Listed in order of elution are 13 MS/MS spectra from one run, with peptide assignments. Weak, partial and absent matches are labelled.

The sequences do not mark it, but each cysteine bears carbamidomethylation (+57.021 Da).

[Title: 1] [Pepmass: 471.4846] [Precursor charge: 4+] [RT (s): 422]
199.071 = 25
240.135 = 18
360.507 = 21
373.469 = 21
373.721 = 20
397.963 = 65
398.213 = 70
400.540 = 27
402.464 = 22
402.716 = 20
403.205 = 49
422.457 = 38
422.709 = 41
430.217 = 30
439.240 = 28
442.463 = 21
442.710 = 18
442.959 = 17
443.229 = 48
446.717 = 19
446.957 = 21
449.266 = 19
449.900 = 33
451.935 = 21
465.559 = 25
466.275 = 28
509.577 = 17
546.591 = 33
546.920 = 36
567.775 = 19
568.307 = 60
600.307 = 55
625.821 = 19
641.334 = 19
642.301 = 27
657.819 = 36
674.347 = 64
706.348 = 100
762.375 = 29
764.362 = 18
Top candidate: VKEDPDGEHARRAM[Oxidation]QK
Chance of being right: 0.90
Share of listed intensity explained: 31% | Cleavages seen: 5 of 15 | Source protein: Heterogeneous nuclear ribonucleoprotein M (HNRNPM, P52272) | Protein positions: 144-159 | Order not fixed by the main ion series: K2-E3, G7-K16
Ion assignments:
600.307	y10++
400.540	y10+++
657.819	y11++ +D
706.348	y12++ +P
509.577	y13+++ +D
446.717	y15++++ +KE
568.307	y10-CH4SO++
625.821	y11-CH4SO++
674.347	y12-CH4SO++

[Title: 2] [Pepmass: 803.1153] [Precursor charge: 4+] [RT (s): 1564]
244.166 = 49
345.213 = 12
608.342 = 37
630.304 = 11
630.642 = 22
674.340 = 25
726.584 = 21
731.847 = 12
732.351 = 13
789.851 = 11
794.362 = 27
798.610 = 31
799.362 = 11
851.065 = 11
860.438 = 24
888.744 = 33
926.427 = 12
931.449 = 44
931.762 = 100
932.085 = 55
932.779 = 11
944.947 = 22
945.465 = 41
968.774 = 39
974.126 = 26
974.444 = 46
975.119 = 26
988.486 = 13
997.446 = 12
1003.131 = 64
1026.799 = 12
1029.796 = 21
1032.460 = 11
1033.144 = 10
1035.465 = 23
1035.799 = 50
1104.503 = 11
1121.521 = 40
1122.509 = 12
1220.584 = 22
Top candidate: NSSQQDNSSRESPSLEDEETKKEEETPK via the M+1 peak
Chance of being right: 0.85
Other contenders: anything else (0.15)
Share of listed intensity explained: 34% | Cleavages seen: 11 of 27 | Source protein: Remodeling and spacing factor 1 (RSF1, Q96T23) | Protein positions: 216-243 | Order not fixed by the main ion series: N1-S2, D6-E11, P13-E16, E18-K21, P27-K28
Ion assignments:
244.166	y2+ +PK
345.213	y3+ +T
732.351	y6+ +EEE
860.438	y7+ +K
674.340	y11++
731.847	y12++ +D
944.947	y16++
630.304	y16+++
988.486	y17++ +S
888.744	y23+++
974.126	y25+++ +QQ
1003.131	y26+++ +S
1122.509	y19-NH3++
798.610	prec-NH3++++
630.642	y16+++ 13C

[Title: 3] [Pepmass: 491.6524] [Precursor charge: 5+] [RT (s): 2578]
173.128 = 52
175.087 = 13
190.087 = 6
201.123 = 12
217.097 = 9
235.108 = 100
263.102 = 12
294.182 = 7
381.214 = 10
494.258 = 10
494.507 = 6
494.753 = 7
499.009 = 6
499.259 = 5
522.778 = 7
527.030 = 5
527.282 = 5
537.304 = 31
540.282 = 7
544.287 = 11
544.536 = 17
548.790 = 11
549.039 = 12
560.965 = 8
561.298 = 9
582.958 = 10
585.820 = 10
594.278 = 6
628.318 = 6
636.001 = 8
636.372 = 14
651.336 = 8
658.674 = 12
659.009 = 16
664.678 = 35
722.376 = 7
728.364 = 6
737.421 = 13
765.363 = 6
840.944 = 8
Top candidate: DFSLSSHHQRGQSLHTVGVSFK
Chance of being right: 0.90
Share of listed intensity explained: 57% | Cleavages seen: 8 of 21 | Source protein: Zinc finger protein 445 (ZNF445, P59923) | Protein positions: 465-486 | Order not fixed by the main ion series: D1-F2, S3-L4, S5-H7, H8-H15, G18-V19, F21-K22
Ion assignments:
294.182	y2+ +FK
381.214	y3+ +S
537.304	y5+ +GV
636.372	y6+ +V
737.421	y7+ +T
840.944	y15++
560.965	y15+++
664.678	y18+++ +SSH
263.102	b2+ +DF
235.108	a2+
173.128	int(SL-CO)
201.123	int(SL)
561.298	y15+++ 13C

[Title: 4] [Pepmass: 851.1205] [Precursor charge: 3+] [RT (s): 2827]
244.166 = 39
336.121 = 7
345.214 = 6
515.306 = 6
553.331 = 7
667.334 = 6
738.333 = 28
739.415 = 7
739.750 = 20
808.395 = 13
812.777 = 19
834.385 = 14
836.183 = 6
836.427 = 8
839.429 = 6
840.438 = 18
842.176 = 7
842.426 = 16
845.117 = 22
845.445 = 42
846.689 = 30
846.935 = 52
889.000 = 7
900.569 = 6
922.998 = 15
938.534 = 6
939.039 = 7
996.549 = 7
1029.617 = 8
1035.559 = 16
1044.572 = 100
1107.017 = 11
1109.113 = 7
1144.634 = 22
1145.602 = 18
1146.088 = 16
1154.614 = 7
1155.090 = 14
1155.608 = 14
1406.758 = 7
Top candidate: DGYKPDVKIEYVDETGRKLTPK
Chance of being right: 0.90
Share of listed intensity explained: 55% | Cleavages seen: 11 of 21 | Source protein: U4/U6.U5 tri-snRNP-associated protein 1 (SART1, O43290) | Protein positions: 702-723 | Order not fixed by the main ion series: G2-Y3, P5-D6, K8-E10, Y11-V12, T15-L19, P21-K22
Ion assignments:
244.166	y2+ +PK
345.214	y3+ +T
900.569	y8+
1029.617	y9+ +E
515.306	y9++
1144.634	y10+ +D
1406.758	y12+ +YV
889.000	y15++ +KIE
938.534	y16++ +V
1044.572	y18++ +PD
739.415	y19+++ +K
812.777	y21+++ +GY
336.121	b3+ +DGY
1145.602	b10+
1154.614	b20++
1035.559	y18-H2O++
1146.088	b20-NH3++
845.117	prec-H2O+++
845.445	prec-NH3+++
939.039	y16++ 13C

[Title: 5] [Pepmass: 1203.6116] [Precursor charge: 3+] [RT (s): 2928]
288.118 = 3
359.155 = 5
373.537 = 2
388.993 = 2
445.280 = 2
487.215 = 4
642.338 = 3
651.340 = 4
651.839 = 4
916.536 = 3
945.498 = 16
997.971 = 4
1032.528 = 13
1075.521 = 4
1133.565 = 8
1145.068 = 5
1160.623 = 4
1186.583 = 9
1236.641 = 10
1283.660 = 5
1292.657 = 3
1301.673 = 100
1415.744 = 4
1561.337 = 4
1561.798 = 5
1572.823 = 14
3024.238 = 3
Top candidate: ASEAQPPVARTQPSSGVDSAVGTLPATSPQSTSVQAK via the M+1 peak
Chance of being right: 0.80
Other contenders: ASEAQPPVARTQ[Deamidated]PSSGVDSAVGTLPATSPQSTSVQAK (0.05)
The 1 Da shift has two readings: isotope or deamidation.
Source protein: Treacle protein (TCOF1, Q13428) | Protein positions: 1084-1120
Ion assignments for the first candidate:
445.280	y4+
945.498	y9+
1032.528	y10+ +S
1133.565	y11+ +T
1301.673	y13+ +PA
651.340	y13++
1572.823	y16+ +GTL
1186.583	y25++
1561.337	y32++
288.118	b3+ +ASE
359.155	b4+ +A
487.215	b5+ +Q
1236.641	b12+
1283.660	y13-H2O+
642.338	y13-H2O++
1292.657	y27-NH3++
1145.068	b24-H2O++
651.839	y13++ 13C

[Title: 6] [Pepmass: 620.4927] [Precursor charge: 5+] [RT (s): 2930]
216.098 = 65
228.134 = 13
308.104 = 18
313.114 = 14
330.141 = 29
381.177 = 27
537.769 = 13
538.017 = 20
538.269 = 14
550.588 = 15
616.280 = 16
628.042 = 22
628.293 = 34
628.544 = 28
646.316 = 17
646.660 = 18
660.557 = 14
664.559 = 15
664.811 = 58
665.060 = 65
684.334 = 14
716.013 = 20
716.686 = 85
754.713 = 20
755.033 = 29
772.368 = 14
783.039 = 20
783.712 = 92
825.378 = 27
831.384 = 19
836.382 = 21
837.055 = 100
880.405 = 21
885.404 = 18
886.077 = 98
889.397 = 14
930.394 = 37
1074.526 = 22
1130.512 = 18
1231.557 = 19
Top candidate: TNNIFCSNPNHRTPTLTSIYCRGCSK
Chance of being right: 0.99
Share of listed intensity explained: 55% | Cleavages seen: 12 of 25 | Source protein: Protein PML (PML, P29590) | Protein positions: 184-209 | Order not fixed by the main ion series: T1-N2, S7-N8, H11-L16, S18-I19, Y20-C21, R22-K26
Ion assignments:
930.394	y7+
1130.512	y9+ +SI
1231.557	y10+ +T
616.280	y10++
646.316	y16+++
684.334	y17+++ +N
1074.526	y18++ +P
716.686	y18+++
783.712	y20+++ +SN
837.055	y21+++ +C
886.077	y22+++ +F
216.098	b2+ +TN
330.141	b3+ +N
831.384	b21+++
313.114	b3-NH3+
228.134	int(NI)
308.104	int(FC)

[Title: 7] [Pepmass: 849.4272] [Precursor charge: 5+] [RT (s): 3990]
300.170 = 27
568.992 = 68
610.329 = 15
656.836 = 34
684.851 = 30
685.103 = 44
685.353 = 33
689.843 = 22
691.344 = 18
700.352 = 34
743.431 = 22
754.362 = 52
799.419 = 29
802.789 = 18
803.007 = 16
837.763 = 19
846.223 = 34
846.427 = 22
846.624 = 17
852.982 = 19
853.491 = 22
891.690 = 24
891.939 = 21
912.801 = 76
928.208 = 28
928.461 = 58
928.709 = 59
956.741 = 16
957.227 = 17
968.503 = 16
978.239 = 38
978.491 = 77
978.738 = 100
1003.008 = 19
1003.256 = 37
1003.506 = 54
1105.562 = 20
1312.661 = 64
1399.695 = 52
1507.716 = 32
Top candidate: AYVSLFMRHLCEPGADGAETFADGVPREGLSRQHVLTR
Chance of being right: 0.60
Other contenders: anything else (0.40)
Ion assignments:
852.982	y15++
568.992	y15+++
799.419	y22+++
837.763	y23+++ +D
912.801	y26+++ +PGA
968.503	b8+
1105.562	b9+ +H
689.843	b11++ +LC
1507.716	b12+ +E
754.362	b12++
853.491	y15++ 13C

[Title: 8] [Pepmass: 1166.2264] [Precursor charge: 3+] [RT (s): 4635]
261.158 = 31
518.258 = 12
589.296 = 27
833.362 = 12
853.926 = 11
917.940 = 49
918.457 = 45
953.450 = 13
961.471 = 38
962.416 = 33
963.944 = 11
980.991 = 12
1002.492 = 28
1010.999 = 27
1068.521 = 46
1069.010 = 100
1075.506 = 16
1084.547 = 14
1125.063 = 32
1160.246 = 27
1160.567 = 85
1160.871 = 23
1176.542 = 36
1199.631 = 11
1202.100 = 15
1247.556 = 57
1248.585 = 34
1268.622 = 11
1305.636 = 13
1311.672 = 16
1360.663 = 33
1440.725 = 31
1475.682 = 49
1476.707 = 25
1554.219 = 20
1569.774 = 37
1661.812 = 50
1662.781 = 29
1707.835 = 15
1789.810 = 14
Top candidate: NISEIRELENIEEHQSVDIATLEDEAQENK via the M+1 peak
Chance of being right: 0.90
Share of listed intensity explained: 68% | Cleavages seen: 17 of 29 | Source protein: Structural maintenance of chromosomes protein 6 (SMC6, Q96SB8) | Protein positions: 720-749 | Order not fixed by the main ion series: N1-E9, N10-I11, D24-E25, Q27-E28, N29-K30
Ion assignments:
261.158	y2+ +NK
518.258	y4+ +QE
589.296	y5+ +A
833.362	y7+ +DE
962.416	y8+ +E
1075.506	y9+ +L
1176.542	y10+ +T
1247.556	y11+ +A
1360.663	y12+ +I
1475.682	y13+ +D
1661.812	y15+ +SV
1789.810	y16+ +Q
963.944	y17++ +H
1084.547	b9+
1311.672	b11+ +NI
1440.725	b12+ +E
1569.774	b13+ +E
853.926	b14++ +H
917.940	b15++ +Q
961.471	b16++ +S
1010.999	b17++ +V
1068.521	b18++ +D
1125.063	b19++ +I
1160.567	b20++ +A
1002.492	b17-NH3++
1202.100	b21-H2O++

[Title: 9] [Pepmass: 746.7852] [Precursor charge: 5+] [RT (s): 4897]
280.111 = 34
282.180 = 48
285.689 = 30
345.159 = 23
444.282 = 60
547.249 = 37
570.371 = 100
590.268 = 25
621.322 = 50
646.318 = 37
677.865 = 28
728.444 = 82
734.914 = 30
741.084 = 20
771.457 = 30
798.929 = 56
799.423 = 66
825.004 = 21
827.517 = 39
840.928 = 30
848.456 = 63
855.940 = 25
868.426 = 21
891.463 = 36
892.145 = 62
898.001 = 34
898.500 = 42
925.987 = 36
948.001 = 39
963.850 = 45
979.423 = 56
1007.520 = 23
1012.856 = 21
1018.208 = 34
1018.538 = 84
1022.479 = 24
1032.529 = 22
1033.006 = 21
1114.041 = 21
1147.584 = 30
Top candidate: LSVACFYGGTPYGGQFERMRNGIDILVGTPGRIK
Chance of being right: 0.60
Other contenders: anything else (0.40)
Ion assignments:
570.371	y5+
285.689	y5++
728.444	y7+ +GT
827.517	y8+ +V
892.145	y24+++
963.850	y27+++ +GGT
1018.208	y28+++ +Y
282.180	b3-H2O+
1018.538	y28+++ 13C

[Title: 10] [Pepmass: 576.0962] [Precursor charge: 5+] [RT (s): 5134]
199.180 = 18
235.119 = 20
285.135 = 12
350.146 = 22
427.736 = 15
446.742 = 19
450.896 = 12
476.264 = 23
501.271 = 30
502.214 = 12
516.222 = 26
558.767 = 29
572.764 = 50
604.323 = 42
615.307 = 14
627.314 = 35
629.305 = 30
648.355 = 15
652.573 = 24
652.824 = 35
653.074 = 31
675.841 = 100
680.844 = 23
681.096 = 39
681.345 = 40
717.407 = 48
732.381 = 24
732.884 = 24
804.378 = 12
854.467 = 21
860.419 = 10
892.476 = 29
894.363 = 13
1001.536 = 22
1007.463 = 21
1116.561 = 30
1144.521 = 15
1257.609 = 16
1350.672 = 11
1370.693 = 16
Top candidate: [Carbamyl]-ILTEFREACHIIPHDFHLQAMVR
Chance of being right: 0.90
Share of listed intensity explained: 48% | Cleavages seen: 9 of 22 | Source protein: Chromodomain-helicase-DNA-binding protein 8 (CHD8, Q9HCK8) | Protein positions: 1108-1130 | Order not fixed by the main ion series: I1-I11, A20-R23
Ion assignments:
476.264	y4+
604.323	y5+ +Q
717.407	y6+ +L
854.467	y7+ +H
427.736	y7++
1001.536	y8+ +F
501.271	y8++
1116.561	y9+ +D
627.314	y10++ +H
1350.672	y11+ +P
675.841	y11++
450.896	y11+++
732.381	y12++ +I
235.119	int(PH)
285.135	int(FH)
350.146	int(PHD)
732.884	y12++ 13C

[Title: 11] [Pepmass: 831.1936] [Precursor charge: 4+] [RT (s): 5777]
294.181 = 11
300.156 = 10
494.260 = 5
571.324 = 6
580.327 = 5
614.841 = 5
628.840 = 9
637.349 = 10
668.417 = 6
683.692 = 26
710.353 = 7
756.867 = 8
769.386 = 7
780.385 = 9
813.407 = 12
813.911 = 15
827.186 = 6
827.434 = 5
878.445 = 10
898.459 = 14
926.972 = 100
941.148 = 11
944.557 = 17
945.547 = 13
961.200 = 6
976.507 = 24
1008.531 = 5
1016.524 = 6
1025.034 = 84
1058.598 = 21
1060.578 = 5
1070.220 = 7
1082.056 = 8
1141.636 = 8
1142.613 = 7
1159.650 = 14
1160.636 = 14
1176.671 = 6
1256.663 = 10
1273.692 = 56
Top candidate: IGELVRYLNTNPVGGLLEYARSHGFAAEFK
Chance of being right: 0.99
Share of listed intensity explained: 83% | Cleavages seen: 15 of 29 | Source protein: Double-stranded RNA-specific adenosine deaminase (ADAR, P55265) | Protein positions: 716-745 | Order not fixed by the main ion series: G2-E3, L4-R6, Y7-L8, G15-L16, E18-H23, G24-A26, A27-E28, F29-K30
Ion assignments:
294.181	y2+ +FK
494.260	y4+ +AE
769.386	y7+ +GFA
756.867	y13++
813.407	y14++ +L
898.459	y16++ +GL
926.972	y17++ +G
976.507	y18++ +V
1025.034	y19++ +P
683.692	y19+++
1082.056	y20++ +N
1070.220	y29+++
300.156	b3+ +IGE
668.417	b6+ +LVR
944.557	b8+ +YL
1058.598	b9+ +N
1159.650	b10+ +T
580.327	b10++
1273.692	b11+ +N
637.349	b11++
1016.524	y19-NH3++
1141.636	b10-H2O+
1142.613	b10-NH3+
571.324	b10-H2O++
1256.663	b11-NH3+
628.840	b11-NH3++
813.911	y14++ 13C

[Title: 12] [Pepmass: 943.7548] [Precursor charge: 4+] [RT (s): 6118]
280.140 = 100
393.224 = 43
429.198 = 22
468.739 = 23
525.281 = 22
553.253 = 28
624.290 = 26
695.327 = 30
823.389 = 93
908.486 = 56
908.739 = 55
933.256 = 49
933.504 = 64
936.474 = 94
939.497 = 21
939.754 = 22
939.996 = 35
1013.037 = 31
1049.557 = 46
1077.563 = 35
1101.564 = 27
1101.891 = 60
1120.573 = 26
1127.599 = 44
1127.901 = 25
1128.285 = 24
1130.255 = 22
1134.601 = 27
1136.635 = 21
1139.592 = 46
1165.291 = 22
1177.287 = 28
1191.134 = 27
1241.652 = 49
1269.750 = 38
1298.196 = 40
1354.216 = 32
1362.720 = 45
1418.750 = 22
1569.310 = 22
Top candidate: [Carbamyl]-VHLCAAQLLQLTNLEHDVYERLTNLQEGIIPK
Chance of being right: 0.90
Share of listed intensity explained: 60% | Cleavages seen: 14 of 31 | Source protein: Histone deacetylase complex subunit SAP130 (SAP130, Q9H0E3) | Protein positions: 948-979 | Order not fixed by the main ion series: V1-H2, N13-L14, H16-G28, I29-K32
Ion assignments:
1013.037	y17++
1077.563	y18++ +E
1191.134	y20++ +NL
1241.652	y21++ +T
1298.196	y22++ +L
908.486	y23+++ +Q
1418.750	y24++ +L
280.140	b2+ +[Carbamyl]-VH
393.224	b3+ +L
553.253	b4+ +C
624.290	b5+ +A
695.327	b6+ +A
823.389	b7+ +Q
936.474	b8+ +L
468.739	b8++
1049.557	b9+ +L
525.281	b9++
1101.564	b28+++
939.497	prec-NH3++++
939.754	prec-NH3++++ 13C
939.996	prec-NH3++++ 13C2
1101.891	b28+++ 13C

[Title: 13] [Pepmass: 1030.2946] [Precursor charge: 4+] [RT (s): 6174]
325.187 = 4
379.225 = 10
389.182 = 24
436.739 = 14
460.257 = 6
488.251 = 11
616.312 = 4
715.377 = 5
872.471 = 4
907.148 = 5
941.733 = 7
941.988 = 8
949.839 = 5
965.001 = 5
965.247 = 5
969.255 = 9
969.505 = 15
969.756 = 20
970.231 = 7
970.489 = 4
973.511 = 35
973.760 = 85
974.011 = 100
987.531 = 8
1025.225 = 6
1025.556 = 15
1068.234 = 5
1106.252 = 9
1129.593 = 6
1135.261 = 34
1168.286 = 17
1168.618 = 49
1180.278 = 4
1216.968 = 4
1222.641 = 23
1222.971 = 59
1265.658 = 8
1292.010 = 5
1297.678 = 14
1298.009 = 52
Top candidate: NLPQYVSNELLEEAFSVFGQVERAVVIVDDRGRPSGK
Chance of being right: 0.90
Share of listed intensity explained: 86% | Cleavages seen: 12 of 36 | Source protein: Non-POU domain-containing octamer-binding protein (NONO, Q15233) | Protein positions: 154-190 | Order not fixed by the main ion series: N1-L2, E12-D29, R31-K37
Ion assignments:
379.225	y7++
872.471	y8+ +D
436.739	y8++
949.839	y26+++
987.531	y27+++ +L
1025.225	y28+++ +L
1068.234	y29+++ +E
1106.252	y30+++ +N
1135.261	y31+++ +S
1168.286	y32+++ +V
1222.641	y33+++ +Y
1297.678	y35+++ +PQ
973.511	y35++++
325.187	b3+ +NLP
616.312	b5+ +QY
715.377	b6+ +V
969.505	y9-H2O+
970.489	y9-NH3+
389.182	int(PQY)
488.251	int(PQYV)
973.760	y35++++ 13C
974.011	y35++++ 13C2
1025.556	y28+++ 13C
1168.618	y32+++ 13C
1222.971	y33+++ 13C
1298.009	y35+++ 13C

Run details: The sample is from Homo sapiens. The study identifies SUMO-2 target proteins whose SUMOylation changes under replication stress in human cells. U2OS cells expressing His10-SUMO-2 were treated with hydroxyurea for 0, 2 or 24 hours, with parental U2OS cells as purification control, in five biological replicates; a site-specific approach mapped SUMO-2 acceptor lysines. Conditions of this sample: strain: U2OS; treatment: hydroxyurea; time: 24 h; extract: His10-SUMO-2 conjugate purification (denaturing). The digestion used trypsin. Fragment ions were generated by HCD.